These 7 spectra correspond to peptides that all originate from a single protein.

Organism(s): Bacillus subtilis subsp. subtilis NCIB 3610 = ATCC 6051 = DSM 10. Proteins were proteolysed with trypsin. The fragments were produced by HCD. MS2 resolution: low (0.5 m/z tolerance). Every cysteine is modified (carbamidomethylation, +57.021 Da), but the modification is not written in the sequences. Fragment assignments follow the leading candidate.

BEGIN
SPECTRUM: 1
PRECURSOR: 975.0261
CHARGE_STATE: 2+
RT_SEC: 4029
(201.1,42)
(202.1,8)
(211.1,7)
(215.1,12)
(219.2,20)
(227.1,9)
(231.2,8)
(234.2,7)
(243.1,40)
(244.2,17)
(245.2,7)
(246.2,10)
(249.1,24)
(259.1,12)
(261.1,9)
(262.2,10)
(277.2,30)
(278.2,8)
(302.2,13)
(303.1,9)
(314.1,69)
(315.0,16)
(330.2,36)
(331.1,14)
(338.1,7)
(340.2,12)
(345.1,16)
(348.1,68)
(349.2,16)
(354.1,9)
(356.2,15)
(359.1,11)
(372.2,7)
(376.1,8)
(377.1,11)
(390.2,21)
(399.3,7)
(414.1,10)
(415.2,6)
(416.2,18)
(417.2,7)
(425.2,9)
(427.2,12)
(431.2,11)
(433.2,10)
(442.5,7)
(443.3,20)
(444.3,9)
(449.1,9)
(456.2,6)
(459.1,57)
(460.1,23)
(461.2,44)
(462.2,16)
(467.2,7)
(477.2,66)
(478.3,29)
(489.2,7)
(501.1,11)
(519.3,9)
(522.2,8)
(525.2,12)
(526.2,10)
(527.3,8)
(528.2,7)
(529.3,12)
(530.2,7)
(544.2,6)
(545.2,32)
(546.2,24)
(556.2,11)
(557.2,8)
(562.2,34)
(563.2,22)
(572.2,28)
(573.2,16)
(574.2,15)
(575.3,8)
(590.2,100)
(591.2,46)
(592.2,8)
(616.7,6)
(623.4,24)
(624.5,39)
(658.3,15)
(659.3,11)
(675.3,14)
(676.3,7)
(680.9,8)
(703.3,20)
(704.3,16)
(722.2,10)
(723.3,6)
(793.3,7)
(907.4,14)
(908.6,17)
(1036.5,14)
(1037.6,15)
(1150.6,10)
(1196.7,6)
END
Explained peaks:
- y2, 246.2
- a2, 249.1
- b2-H2O, 259.1
- b2, 277.2
- b3-H2O, 330.2
- b3, 348.1
- y3, 359.1
- a4, 449.1
- b4-H2O, 459.1
- b4-H2O isotope, 460.1
- b4, 477.2
- y4, 522.2
- a5, 562.2
- b5-H2O, 572.2
- b5, 590.2
- b5 isotope, 591.2
- y5, 623.4
- a6, 675.3
- b6, 703.3
- y6, 722.2
- y7, 793.3
- y8, 907.4
- y9, 1036.5
Leading candidate: EFAELIPIENAVTYLAR
Estimated probability: 0.99
Not ruled out: none close

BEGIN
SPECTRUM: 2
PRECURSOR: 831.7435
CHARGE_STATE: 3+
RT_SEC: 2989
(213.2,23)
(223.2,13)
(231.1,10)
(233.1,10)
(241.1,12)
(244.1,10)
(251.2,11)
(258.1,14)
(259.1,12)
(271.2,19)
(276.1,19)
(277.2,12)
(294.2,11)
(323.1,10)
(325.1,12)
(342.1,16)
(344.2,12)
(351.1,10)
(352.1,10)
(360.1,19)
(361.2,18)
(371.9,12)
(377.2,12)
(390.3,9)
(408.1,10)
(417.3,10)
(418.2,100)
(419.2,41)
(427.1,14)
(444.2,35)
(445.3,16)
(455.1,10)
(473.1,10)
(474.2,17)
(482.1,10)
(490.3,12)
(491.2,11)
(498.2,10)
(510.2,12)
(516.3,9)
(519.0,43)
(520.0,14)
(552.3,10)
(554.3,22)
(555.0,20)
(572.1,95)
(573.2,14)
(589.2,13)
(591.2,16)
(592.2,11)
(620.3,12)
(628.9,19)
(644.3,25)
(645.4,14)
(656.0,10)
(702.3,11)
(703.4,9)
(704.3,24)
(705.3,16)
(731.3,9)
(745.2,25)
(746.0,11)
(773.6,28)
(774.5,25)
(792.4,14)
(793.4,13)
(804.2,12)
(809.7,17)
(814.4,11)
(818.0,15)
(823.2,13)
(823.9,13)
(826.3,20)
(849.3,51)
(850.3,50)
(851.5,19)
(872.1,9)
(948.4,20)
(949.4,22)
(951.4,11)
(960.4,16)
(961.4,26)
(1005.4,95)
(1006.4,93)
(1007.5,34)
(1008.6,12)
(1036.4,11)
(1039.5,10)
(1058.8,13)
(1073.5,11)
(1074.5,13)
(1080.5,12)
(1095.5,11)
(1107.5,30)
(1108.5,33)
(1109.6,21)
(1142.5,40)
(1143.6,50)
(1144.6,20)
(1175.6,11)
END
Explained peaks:
- b2-NH3, 241.1
- b2, 258.1
- y3, 418.2
- b4-NH3, 427.1
- b4, 444.2
- b8²⁺, 490.3
- b9²⁺, 519.0
- b10²⁺, 554.3
- y11²⁺, 572.1
- b5, 591.2
- b6, 704.3
- y7, 792.4
- y8, 849.3
- y9, 948.4
- y10, 1005.4
- b9, 1036.4
- b10, 1107.5
- y11, 1142.5
Leading candidate: TRADFIQFGAMIHGVGGTTDGWR
Estimated probability: 0.99
Not ruled out: none close

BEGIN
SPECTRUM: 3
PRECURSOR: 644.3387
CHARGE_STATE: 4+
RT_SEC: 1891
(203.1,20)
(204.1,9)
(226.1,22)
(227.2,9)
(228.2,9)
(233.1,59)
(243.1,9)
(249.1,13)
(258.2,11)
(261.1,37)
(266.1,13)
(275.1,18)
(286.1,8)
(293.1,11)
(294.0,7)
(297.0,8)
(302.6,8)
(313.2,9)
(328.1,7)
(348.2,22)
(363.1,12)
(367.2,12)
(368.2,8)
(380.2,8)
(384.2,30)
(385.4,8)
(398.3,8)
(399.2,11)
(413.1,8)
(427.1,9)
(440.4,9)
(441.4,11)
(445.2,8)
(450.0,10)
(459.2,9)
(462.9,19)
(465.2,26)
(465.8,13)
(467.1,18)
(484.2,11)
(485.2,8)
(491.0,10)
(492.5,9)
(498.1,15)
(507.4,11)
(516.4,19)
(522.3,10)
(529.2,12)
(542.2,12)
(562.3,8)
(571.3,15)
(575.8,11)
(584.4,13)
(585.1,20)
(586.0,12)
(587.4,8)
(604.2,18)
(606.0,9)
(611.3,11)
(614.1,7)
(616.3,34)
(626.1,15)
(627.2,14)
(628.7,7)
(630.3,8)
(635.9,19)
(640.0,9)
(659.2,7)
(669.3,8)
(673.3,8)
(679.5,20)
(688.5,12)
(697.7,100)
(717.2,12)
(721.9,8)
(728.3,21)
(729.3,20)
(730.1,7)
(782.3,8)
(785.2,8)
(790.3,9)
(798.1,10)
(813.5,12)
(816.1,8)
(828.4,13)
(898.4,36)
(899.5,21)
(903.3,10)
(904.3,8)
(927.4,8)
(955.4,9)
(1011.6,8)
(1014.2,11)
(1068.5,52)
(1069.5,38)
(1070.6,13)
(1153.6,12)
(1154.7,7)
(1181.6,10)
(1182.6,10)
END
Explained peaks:
- b5²⁺, 243.1
- y2, 293.1
- y5²⁺, 302.6
- y3, 380.2
- y4, 467.1
- y5, 604.2
- y17³⁺, 616.3
- y12²⁺ or y19³⁺, 697.7
- y6, 717.2
- b7, 728.3
- y14²⁺, 782.3
- b9, 898.4
- b9 isotope, 899.5
- y8, 903.3
- y8 isotope, 904.3
- b10, 1011.6
- b11, 1068.5
- b11 isotope, 1069.5
- b12, 1181.6
Leading candidate: GGTLRENLGLGIPQHQSVLHSSHH
Estimated probability: 0.99
Not ruled out: none close

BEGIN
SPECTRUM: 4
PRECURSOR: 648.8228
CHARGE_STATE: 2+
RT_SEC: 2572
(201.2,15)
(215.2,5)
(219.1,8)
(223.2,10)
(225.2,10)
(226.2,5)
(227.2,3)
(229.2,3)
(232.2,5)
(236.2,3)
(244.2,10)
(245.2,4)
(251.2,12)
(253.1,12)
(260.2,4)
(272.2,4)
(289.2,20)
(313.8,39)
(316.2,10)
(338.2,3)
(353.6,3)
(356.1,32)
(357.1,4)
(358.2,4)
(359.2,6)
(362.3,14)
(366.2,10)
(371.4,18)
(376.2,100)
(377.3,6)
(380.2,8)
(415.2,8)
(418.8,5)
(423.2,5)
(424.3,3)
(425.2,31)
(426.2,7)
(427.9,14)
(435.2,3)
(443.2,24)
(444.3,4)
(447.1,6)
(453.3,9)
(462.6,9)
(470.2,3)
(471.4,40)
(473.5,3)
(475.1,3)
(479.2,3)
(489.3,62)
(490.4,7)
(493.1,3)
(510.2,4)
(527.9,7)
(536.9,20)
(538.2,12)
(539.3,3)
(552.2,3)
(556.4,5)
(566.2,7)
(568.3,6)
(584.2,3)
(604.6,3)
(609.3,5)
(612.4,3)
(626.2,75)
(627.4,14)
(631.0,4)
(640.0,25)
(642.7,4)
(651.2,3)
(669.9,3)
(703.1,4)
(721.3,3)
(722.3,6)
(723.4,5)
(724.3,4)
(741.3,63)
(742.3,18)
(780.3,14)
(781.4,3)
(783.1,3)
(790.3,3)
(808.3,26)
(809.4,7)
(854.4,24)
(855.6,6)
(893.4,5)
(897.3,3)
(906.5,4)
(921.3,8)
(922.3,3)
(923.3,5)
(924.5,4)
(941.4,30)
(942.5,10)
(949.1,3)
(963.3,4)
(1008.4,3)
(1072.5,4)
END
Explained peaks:
- b2, 225.2
- y2, 232.2
- y3, 289.2
- y6²⁺, 313.8
- b3-H2O, 338.2
- b3, 356.1
- b3 isotope, 357.1
- y4-NH3, 359.2
- y7-H2O²⁺, 362.3
- y7²⁺, 371.4
- y4, 376.2
- y4 isotope, 377.3
- a4, 415.2
- b4-H2O, 425.2
- y8²⁺, 427.9
- b4, 443.2
- b4 isotope, 444.3
- y9²⁺, 471.4
- y5, 489.3
- y5 isotope, 490.4
- y10²⁺, 536.9
- b5-H2O, 538.2
- y6, 626.2
- y6 isotope, 627.4
- parent-H2O²⁺, 640.0
- y7, 741.3
- y7 isotope, 742.3
- a7, 780.3
- b7-H2O, 790.3
- b7, 808.3
- b7 isotope, 809.4
- y8, 854.4
- y8 isotope, 855.6
- b8, 921.3
- b8 isotope, 922.3
- y9, 941.4
- y9 isotope, 942.5
- b9, 1008.4
- y10, 1072.5
Leading candidate: [Gln->pyro-Glu]-QLMSLDHISGGR
Estimated probability: 0.99
Not ruled out: none close

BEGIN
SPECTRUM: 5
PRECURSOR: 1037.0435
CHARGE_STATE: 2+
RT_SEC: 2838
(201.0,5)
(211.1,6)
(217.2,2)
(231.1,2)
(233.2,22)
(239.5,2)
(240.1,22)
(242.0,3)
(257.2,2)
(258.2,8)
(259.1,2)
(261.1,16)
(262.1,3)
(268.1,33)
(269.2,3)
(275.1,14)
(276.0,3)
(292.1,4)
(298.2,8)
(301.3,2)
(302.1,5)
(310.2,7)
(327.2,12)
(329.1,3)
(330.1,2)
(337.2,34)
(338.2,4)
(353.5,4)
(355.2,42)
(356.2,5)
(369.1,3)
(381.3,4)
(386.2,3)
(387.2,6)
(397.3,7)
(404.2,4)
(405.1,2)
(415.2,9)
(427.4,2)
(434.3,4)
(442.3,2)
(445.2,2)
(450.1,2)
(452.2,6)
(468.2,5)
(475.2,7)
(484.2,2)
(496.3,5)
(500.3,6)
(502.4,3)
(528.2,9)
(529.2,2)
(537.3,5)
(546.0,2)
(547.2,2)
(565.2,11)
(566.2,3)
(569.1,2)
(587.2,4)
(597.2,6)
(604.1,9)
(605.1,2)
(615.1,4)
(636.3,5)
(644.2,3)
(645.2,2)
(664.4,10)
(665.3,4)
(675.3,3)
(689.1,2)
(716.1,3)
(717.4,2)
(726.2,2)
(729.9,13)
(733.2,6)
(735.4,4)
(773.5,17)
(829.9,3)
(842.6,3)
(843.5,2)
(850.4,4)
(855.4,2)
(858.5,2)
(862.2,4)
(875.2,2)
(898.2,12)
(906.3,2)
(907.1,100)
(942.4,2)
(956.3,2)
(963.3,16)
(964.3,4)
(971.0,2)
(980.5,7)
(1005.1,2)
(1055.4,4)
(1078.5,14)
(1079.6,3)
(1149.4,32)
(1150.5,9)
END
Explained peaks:
- a2, 233.2
- b2, 261.1
- y2, 275.1
- y3-H2O, 386.2
- y3, 404.2
- b4, 415.2
- y4, 475.2
- a5, 500.3
- b5, 528.2
- b5 isotope, 529.2
- b6-H2O, 597.2
- y13²⁺, 729.9
- y14²⁺, 773.5
- y17-H2O²⁺, 898.2
- y17²⁺, 907.1
- y8, 963.3
- y8 isotope, 964.3
- y9, 1078.5
- y9 isotope, 1079.6
- y10, 1149.4
- y10 isotope, 1150.5
Leading candidate: IFPGISPIVADTEEEAEKK
Estimated probability: 0.99
Not ruled out: none close

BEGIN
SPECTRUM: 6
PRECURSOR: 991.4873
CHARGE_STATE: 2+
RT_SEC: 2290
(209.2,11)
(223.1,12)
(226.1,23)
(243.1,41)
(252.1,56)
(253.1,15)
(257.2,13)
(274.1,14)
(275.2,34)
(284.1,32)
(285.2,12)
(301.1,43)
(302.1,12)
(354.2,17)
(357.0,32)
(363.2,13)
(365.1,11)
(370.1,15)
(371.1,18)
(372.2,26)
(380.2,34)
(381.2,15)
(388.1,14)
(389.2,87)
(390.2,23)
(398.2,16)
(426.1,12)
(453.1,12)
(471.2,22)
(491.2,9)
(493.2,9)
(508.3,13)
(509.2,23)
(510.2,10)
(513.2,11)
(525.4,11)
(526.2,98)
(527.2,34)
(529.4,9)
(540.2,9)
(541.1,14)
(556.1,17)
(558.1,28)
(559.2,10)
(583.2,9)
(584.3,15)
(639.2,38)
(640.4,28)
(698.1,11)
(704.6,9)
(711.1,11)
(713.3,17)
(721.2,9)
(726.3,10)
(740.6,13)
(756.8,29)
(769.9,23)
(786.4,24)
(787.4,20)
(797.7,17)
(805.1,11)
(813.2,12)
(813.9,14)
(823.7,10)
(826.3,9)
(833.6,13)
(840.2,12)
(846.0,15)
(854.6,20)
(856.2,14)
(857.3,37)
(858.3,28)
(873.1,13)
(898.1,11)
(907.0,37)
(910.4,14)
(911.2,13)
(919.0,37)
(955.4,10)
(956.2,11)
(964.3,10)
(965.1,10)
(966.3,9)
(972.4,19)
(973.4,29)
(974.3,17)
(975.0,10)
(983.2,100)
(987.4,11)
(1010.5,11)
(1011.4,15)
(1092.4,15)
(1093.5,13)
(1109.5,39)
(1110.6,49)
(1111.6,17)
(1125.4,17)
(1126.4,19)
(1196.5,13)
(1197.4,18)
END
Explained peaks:
- y2, 275.2
- b3, 357.0
- y3-H2O, 371.1
- y3, 389.2
- y3 isotope, 390.2
- b4-H2O, 453.1
- b4, 471.2
- y4-NH3, 509.2
- y4-NH3 isotope, 510.2
- y4, 526.2
- y4 isotope, 527.2
- b5-H2O, 540.2
- b5-NH3, 541.1
- b5, 558.1
- b5 isotope, 559.2
- y5, 639.2
- b6-H2O, 726.3
- y6, 786.4
- b7-NH3, 856.2
- y7, 857.3
- y8, 972.4
- parent-NH3²⁺, 983.2
- b8, 1010.5
- y9, 1109.5
- b9, 1125.4
- b10, 1196.5
Leading candidate: GLWNSWEHDAFIHNKK
Estimated probability: 0.99
Not ruled out: none close

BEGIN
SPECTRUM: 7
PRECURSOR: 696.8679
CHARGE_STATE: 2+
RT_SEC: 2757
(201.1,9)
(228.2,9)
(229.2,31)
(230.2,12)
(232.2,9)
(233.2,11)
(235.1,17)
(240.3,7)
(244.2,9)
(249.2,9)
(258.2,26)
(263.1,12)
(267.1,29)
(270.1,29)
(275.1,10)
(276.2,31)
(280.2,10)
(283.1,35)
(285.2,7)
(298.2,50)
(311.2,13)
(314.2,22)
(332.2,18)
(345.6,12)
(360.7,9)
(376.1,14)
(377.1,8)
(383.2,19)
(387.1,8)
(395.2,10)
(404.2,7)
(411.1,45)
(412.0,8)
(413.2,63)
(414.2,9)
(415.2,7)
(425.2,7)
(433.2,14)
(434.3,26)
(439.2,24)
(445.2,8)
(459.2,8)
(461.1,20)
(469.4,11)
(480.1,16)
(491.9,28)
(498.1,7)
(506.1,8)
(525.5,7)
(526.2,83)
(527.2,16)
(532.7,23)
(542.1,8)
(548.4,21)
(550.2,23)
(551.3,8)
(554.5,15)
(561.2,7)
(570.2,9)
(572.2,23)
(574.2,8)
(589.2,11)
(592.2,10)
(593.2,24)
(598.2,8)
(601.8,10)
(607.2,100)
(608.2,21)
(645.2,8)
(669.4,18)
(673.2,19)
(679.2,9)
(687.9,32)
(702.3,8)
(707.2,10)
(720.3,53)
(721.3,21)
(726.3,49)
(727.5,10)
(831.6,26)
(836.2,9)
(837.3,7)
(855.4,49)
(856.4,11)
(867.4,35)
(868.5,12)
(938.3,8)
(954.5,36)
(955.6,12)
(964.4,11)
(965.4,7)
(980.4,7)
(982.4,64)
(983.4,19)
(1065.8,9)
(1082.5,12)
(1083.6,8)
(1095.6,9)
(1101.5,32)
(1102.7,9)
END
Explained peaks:
- y2, 232.2
- a2, 283.1
- b2, 311.2
- a3, 411.1
- b3, 439.2
- y4, 459.2
- y5, 572.2
- y6, 669.4
- parent-H2O²⁺, 687.9
- b6-NH3, 707.2
- y7, 726.3
- y8, 855.4
- y8 isotope, 856.4
- y9, 954.5
- y9 isotope, 955.6
- y10, 1082.5
- y10 isotope, 1083.6
Leading candidate: YFQVEGPLNIGR
Estimated probability: 0.99
Not ruled out: none close

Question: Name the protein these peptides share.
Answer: N-acetyl-S-alkylcysteine sulfoxide monooxygenase (cmoJ, O34974).

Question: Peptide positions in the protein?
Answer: TRADFIQFGAMIHGVGGTTDGWR (2-24), QLMSLDHISGGR (109-120), GLWNSWEHDAFIHNKK (161-176), YFQVEGPLNIGR (195-206), IFPGISPIVADTEEEAEKK (267-285), EFAELIPIENAVTYLAR (288-304), GGTLRENLGLGIPQHQSVLHSSHH (419-442).

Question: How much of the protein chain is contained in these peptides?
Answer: The peptides cover 123 of the 442 residues, i.e. 28%.